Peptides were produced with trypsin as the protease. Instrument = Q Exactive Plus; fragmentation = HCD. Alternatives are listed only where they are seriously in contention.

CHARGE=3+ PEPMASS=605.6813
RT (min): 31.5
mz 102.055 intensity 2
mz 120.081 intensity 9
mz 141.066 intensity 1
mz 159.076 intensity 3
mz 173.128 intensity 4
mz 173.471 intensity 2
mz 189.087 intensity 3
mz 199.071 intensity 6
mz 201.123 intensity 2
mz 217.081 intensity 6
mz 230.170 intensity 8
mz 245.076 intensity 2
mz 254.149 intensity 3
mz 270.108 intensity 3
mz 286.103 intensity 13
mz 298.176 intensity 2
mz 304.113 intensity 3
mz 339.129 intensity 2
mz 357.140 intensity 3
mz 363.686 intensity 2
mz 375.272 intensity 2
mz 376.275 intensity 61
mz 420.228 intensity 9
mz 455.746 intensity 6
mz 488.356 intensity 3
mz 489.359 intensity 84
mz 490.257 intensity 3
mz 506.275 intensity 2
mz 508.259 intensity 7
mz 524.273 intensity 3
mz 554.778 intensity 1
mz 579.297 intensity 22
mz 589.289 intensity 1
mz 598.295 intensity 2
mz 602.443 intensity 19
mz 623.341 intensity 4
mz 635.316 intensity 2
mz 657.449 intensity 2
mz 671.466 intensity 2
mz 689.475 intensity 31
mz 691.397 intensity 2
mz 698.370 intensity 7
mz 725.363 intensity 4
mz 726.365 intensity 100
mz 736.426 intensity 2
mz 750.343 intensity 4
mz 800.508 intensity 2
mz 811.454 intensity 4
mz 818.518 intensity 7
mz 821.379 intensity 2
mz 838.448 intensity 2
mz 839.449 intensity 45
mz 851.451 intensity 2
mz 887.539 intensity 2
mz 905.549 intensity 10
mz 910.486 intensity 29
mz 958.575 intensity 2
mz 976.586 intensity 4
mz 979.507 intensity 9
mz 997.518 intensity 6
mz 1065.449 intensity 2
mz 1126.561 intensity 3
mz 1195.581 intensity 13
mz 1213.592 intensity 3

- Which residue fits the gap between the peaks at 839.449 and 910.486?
  Observed 71.037, residue mass 71.037, matched to alanine (A).

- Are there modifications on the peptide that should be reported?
  Yes. Modification list: a TMT 6/10/11-plex tag on the N-terminus and a TMT 6/10/11-plex tag on K12.

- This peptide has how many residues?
  Number of residues: 12.

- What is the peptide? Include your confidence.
  [+229.1629]-YDAFIASESLIK[+229.1629] (0.99)

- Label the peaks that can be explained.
  102.055: imm E | 120.081: imm F | 141.066: int. AS-H2O | 159.076: int. AS | 173.128: int. SL-CO | 189.087: int. SE-CO | 199.071: int. SE-H2O | 201.123: int. SL | 217.081: int. SE | 230.170: cleaved tag | 286.103: int. SES-H2O | 304.113: int. SES | 376.275: y1 | 489.359: y2 | 508.259: b2 | 579.297: b3 | 602.443: y3 | 671.466: y4-H2O | 689.475: y4 | 698.370: a4 | 726.365: b4 | 800.508: y5-H2O | 811.454: a5 | 818.518: y5 | 839.449: b5 | 887.539: y6-H2O | 905.549: y6 | 910.486: b6 | 958.575: y7-H2O | 976.586: y7 | 979.507: b7-H2O | 997.518: b7 | 1126.561: b8 | 1195.581: b9-H2O | 1213.592: b9

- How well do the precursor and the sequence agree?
  The deviation from the calculated m/z of 605.6817 is -0.6 ppm.

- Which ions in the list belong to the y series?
  y1, y2, y3, y4, y5, y6 and y7.

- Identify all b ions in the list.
  b2, b3, b4, b5, b6, b7, b8 and b9.